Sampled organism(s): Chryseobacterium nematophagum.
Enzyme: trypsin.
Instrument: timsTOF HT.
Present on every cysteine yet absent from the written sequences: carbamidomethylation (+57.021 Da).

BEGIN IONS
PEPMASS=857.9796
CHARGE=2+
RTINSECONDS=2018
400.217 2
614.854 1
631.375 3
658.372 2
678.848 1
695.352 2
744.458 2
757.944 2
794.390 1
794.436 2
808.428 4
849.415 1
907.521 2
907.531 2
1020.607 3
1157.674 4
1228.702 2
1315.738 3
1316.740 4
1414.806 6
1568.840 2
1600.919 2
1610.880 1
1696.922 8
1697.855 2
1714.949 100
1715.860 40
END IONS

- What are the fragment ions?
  {"y6": 631.375, "y7": 744.458, "y8": 907.521, "y9": 1020.607, "y10": 1157.674, "y11": 1228.702, "y11^2": 614.854, "y12": 1315.738, "y12^2": 658.372, "y13": 1414.806, "y15": 1600.919, "b4": 400.217, "b7": 695.352, "b8": 808.428, "b15": 1568.840, "p": 1714.949, "y12+i": 1316.740}

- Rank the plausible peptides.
  - NSVVSAHIYLLEGGKK (0.99)